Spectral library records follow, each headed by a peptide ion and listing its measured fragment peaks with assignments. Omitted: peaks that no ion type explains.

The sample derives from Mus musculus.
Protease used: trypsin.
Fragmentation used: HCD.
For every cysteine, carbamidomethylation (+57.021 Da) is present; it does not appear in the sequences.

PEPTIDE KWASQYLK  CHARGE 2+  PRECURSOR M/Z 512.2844
<pre>
[101.071, 15] (imm(Q))
[101.108, 6] (a_1)
[129.102, 100] (y_1-H2O)
[130.086, 28] (y_1-NH3)
[136.076, 38] (imm(Y))
[147.113, 34] (y_1)
[159.092, 26] (imm(W))
[216.098, 14] (internal-SQ)
[230.129, 3] (internal-WA-CO)
[242.187, 3] (y_2-H2O)
[249.160, 4] (internal-YL-CO)
[258.124, 8] (internal-WA)
[260.197, 15] (y_2)
[264.134, 3] (internal-QY-CO)
[269.124, 6] (internal-ASQ-H2O)
[277.154, 3] (internal-YL)
[287.135, 11] (internal-ASQ)
[287.186, 3] (a_2)
[292.129, 4] (internal-QY)
[298.155, 9] (b_2-NH3)
[345.156, 3] (internal-WAS)
[379.161, 11] (internal-SQY)
[423.260, 14] (y_3)
[450.198, 11] (internal-ASQY)
[473.215, 3] (internal-WASQ)
[534.295, 3] (y_4-NH3)
[551.320, 3] (y_4)
[584.282, 5] (b_5-NH3)
[601.310, 5] (b_5)
[638.351, 11] (y_5)
[709.388, 29] (y_6)
[747.345, 3] (b_6-NH3)
[764.375, 4] (b_6)
[895.467, 23] (y_7)
</pre>
Confidence: 99%

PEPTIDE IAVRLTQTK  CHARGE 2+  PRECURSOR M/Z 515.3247
<pre>
[101.071, 21] (imm(Q))
[101.108, 6] (imm(K))
[129.102, 100] (y_1-H2O)
[130.086, 74] (y_1-NH3)
[147.113, 82] (y_1)
[157.134, 56] (a_2)
[185.129, 54] (b_2)
[212.103, 6] (internal-TQ-H2O)
[212.139, 7] (b_4-NH3^2)
[230.113, 8] (internal-TQ)
[230.150, 25] (y_2-H2O)
[248.160, 62] (y_2)
[358.209, 8] (y_3-H2O)
[359.192, 14] (y_3-NH3)
[423.267, 14] (y_7^2)
[440.298, 34] (b_4)
[458.782, 26] (y_8^2)
[477.267, 8] (y_4)
[506.319, 19] (p-H2O^2)
[506.812, 10] (p-NH3^2)
[525.387, 9] (a_5)
[553.382, 9] (b_5)
[590.351, 8] (y_5)
[626.435, 18] (a_6)
[636.419, 21] (b_6-H2O)
[654.431, 39] (b_6)
[729.425, 10] (y_6-NH3)
[746.452, 8] (y_6)
[754.493, 42] (a_7)
[782.488, 79] (b_7)
[827.507, 7] (y_7-H2O)
[828.493, 17] (y_7-NH3)
[845.520, 32] (y_7)
[855.542, 51] (a_8)
[865.525, 18] (b_8-H2O)
[866.513, 6] (b_8-NH3)
[883.536, 20] (b_8)
[898.546, 11] (y_8-H2O)
[899.531, 27] (y_8-NH3)
[916.557, 60] (y_8)
</pre>
Confidence: 99%

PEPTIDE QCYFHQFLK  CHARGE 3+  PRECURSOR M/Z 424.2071
<pre>
[101.072, 23] (a_1)
[110.072, 73] (imm(H))
[120.081, 75] (imm(F))
[129.103, 67] (y_1-H2O)
[130.087, 54] (y_1-NH3)
[133.043, 9] (imm(C(cam)))
[136.076, 100] (imm(Y))
[147.113, 50] (y_1)
[248.140, 7] (internal-QF-CO)
[257.140, 8] (internal-FH-CO)
[260.197, 12] (y_2)
[266.125, 14] (internal-HQ)
[271.086, 11] (b_2-H2O)
[272.070, 16] (b_2-NH3)
[276.135, 6] (internal-QF)
[285.135, 20] (internal-FH)
[336.695, 23] (y_5^2)
[359.642, 9] (b_5-H2O^2)
[389.219, 7] (internal-QFL)
[407.266, 8] (y_3)
[410.229, 9] (y_6^2)
[413.193, 22] (internal-FHQ)
[434.151, 8] (b_3-H2O)
[517.315, 5] (y_4-H2O)
[518.297, 12] (y_4-NH3)
[526.277, 5] (internal-HQFL)
[535.325, 10] (y_4)
[581.219, 12] (b_4-H2O)
[672.384, 13] (y_5)
[718.279, 10] (b_5-H2O)
[719.265, 5] (b_5-NH3)
[819.452, 6] (y_6)
</pre>
Confidence: 99%